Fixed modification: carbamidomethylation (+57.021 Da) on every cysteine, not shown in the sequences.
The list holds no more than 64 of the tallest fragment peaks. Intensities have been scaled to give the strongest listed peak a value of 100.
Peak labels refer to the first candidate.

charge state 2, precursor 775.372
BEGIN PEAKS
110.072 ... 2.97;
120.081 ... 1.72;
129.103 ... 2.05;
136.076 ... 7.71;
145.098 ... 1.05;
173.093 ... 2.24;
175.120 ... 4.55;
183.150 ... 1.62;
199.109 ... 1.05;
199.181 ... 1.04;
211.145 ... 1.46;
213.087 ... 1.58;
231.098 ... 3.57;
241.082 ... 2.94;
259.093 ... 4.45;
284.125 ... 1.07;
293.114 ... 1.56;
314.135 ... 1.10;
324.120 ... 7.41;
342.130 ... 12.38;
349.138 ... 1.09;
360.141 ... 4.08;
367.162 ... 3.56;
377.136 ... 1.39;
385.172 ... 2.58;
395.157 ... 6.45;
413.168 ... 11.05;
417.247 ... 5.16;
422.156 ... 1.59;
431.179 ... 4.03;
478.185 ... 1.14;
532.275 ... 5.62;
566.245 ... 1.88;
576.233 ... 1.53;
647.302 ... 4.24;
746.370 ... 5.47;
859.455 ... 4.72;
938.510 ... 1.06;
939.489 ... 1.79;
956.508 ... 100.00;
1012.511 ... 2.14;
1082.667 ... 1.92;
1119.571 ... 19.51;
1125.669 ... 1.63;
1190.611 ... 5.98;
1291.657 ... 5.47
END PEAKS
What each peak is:
136.076	Imm-Y
145.098	TA-CO internal
173.093	TA internal
175.120	y1
183.150	PL-CO internal
211.145	PL internal
231.098	a2
241.082	b2-H2O
259.093	b2
342.130	b3-H2O
360.141	b3
413.168	b4-H2O
417.247	y3
431.179	b4
532.275	y4
576.233	b5-H2O
647.302	y5
746.370	y6
859.455	y7
939.489	y8-NH3
956.508	y8
1119.571	y9
1190.611	y10
1291.657	y11
Putative IDs:
1. EETAYPLVDDLER (99%)
Formula: C67H104N16O26 | Calculated monoisotopic mass: 1548.7308 Da | Backbone bonds with an ion: 10 of 12 | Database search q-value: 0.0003 | Measured neutral mass: 1548.729 Da | Order not shown by the fragments: L11-E12

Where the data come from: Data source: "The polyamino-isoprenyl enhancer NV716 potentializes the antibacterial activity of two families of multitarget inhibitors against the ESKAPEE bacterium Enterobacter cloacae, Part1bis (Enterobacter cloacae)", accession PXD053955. The sample was taken from Enterobacter cloacae. Experimental condition: strain: ATCC 23355; material: cell lysate; extract: streptavidin enrichment of click-labelled proteins. For digestion, trypsin was used. The mass spectrometer was Q Exactive Plus. Where isotope peaks gave a fragment's charge, it was converted to its singly charged m/z.